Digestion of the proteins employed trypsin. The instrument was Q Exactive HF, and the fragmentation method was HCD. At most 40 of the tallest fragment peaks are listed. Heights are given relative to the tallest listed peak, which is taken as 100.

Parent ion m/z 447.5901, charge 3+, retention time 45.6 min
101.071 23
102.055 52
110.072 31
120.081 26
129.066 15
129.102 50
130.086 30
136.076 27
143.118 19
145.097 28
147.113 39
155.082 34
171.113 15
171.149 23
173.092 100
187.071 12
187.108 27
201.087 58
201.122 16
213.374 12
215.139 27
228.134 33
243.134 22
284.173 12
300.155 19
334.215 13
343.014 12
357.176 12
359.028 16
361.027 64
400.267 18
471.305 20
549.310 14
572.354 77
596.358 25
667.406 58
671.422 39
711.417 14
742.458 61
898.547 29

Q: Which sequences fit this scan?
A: AELEGVAVTAPRK
Certainty: confident

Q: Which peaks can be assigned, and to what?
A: 173.092 [a2], 572.354 [y5], 742.458 [y7], 201.087 [b2], 102.055 [E immonium], 129.102 [y1-18], 147.113 [y1], 671.422 [y6], 228.134 [internal GVA], 130.086 [y1-17], 898.547 [y9], 471.305 [y4], 300.155 [internal LEG], 400.267 [y3], 357.176 [internal EGVA]

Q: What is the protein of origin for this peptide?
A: Coiled-coil domain-containing protein 9 (Ccdc9, Q8VC31), residues 45 to 57.

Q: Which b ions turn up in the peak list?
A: b2.

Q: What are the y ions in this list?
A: y1, y3, y4, y5, y6, y7 and y9.